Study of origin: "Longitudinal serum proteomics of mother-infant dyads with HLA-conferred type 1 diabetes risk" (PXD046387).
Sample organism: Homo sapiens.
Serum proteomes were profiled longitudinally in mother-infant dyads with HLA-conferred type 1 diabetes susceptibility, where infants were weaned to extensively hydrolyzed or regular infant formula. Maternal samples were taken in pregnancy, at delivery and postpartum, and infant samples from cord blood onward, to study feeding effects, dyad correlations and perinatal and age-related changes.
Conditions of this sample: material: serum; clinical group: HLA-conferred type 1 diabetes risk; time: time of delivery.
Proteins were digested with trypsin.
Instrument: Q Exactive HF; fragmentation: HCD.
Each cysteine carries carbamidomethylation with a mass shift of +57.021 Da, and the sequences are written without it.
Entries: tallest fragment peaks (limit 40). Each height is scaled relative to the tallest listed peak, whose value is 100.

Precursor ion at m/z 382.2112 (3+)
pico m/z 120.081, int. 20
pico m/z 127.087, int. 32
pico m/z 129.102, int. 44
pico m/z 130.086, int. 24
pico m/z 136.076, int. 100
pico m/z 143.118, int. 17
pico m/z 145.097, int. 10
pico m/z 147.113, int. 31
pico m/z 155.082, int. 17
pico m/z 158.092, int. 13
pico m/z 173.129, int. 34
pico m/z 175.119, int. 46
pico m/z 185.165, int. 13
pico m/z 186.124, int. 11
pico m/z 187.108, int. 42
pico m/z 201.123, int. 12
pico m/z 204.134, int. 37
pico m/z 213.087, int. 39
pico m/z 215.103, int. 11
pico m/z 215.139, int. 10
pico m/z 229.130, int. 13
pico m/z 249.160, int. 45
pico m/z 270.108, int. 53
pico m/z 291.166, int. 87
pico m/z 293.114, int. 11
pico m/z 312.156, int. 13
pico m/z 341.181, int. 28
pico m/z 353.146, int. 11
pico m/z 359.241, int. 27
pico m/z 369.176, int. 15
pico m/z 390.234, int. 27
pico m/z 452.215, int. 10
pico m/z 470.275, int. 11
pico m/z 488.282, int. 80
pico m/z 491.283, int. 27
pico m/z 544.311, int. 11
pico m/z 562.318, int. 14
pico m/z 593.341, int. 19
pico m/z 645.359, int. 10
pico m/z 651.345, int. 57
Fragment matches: 127.087 [a2], 129.102 [y1-H2O], 130.086 [y1-NH3], 147.113 [y1], 155.082 [b2], 186.124 [y2-H2O], 187.108 [y2-NH3], 204.134 [y2], 270.108 [b3], 291.166 [y3], 312.156 [int. PDV], 341.181 [a4], 369.176 [b4], 390.234 [y4], 491.283 [y5], 562.318 [y6], 645.359 [y7-H2O]
First choice: GPDVLTATVSGK
Certainty: almost certain, 99%
Other possibilities: -
Modifications: none
Formula: C49H85N13O18
Backbone bonds with an ion: 9 of 11
Taxon: Homo sapiens
Precursor neutral mass: 1143.612 Da
Order not shown by the fragments: G1-P2, L5-T6